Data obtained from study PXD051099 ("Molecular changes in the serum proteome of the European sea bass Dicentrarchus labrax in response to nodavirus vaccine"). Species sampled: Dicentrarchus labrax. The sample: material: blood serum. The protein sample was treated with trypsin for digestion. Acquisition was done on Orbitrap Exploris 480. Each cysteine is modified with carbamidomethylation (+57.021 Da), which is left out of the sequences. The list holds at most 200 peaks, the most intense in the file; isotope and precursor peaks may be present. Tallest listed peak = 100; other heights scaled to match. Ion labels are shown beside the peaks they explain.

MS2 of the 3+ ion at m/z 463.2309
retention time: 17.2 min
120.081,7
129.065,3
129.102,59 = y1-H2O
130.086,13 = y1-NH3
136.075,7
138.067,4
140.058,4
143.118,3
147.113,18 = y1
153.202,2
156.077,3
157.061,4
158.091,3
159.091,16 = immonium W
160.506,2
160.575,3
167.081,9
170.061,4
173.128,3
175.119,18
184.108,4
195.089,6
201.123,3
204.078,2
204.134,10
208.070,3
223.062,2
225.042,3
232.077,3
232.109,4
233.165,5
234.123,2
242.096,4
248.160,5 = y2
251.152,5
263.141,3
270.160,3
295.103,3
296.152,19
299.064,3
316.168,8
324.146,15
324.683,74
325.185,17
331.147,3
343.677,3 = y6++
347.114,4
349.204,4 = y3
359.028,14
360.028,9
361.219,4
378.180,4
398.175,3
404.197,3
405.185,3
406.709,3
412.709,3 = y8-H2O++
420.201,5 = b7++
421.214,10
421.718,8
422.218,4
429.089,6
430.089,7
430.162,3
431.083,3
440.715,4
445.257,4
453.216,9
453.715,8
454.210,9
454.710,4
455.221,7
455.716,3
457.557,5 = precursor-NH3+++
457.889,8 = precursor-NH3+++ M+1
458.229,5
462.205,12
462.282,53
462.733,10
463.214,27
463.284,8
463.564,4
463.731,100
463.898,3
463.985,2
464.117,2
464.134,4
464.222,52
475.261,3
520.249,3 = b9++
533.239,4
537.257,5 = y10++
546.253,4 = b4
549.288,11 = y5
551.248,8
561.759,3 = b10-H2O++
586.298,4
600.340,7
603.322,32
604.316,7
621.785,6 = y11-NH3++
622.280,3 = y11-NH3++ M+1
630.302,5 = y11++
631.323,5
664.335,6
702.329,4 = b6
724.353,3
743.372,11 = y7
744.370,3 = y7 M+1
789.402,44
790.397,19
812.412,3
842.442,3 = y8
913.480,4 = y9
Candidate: KWCAVGHAETTK
ID confidence: 99%
Modified residues: only the fixed ones
Elemental formula: C60H94N18O18S
Calculated mass: 1386.6714 Da
Mass error: -0.4 ppm
Matched intensity: 19%
Cleavages seen: 10 of 11
Residues whose order the peaks leave open: A8-E9